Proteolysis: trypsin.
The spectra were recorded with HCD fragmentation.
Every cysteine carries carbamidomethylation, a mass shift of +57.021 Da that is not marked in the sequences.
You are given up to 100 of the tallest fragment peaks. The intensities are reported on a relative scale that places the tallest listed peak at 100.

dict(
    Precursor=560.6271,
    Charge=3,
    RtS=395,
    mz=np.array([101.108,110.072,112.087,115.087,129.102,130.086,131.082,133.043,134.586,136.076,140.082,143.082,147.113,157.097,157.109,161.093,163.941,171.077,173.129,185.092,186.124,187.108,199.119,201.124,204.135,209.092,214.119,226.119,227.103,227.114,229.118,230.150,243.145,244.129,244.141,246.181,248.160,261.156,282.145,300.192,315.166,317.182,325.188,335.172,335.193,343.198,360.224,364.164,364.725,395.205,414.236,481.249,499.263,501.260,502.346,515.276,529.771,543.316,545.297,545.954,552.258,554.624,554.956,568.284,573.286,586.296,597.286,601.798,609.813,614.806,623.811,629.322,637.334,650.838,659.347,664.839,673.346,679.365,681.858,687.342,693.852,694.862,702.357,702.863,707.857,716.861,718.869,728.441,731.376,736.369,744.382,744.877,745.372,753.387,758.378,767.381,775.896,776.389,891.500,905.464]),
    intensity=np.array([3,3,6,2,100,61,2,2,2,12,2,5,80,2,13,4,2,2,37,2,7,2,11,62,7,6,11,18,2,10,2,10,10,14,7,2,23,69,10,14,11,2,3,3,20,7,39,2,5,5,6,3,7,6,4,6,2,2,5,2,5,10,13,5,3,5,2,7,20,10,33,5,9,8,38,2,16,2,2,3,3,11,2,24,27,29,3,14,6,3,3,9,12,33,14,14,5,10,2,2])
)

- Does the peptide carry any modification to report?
  Nope.

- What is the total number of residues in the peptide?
  Residues: 17.

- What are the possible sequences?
  RSPTGSTASRGSTVSTK
Posterior probability: 0.99

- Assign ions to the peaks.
  101.108: Imm-K | 112.087: Imm-R-17 | 129.102: y1-18 | 130.086: y1-17 | 147.113: y1 | 227.114: b2-17 | 230.150: y2-18 | 244.141: b2 | 248.160: y2 | 317.182: y3-18 | 335.172: b7-18^2+ | 335.193: y3 | 481.249: b5-18 | 499.263: b5 | 501.260: b10^2+ | 529.771: b11^2+ | 554.624: parent-18^3+ | 554.956: parent-17^3+ | 568.284: b6-18 | 573.286: b12^2+ | 586.296: b6 | 614.806: b13-18^2+ | 623.811: b13^2+ | 659.347: a7 | 673.346: b14^2+ | 679.365: y7 | 687.342: b7 | 707.857: b15-18^2+ | 716.861: b15^2+ | 718.869: y15^2+ | 753.387: y16-18^2+ | 758.378: b8 | 767.381: b16^2+ | 905.464: y9-17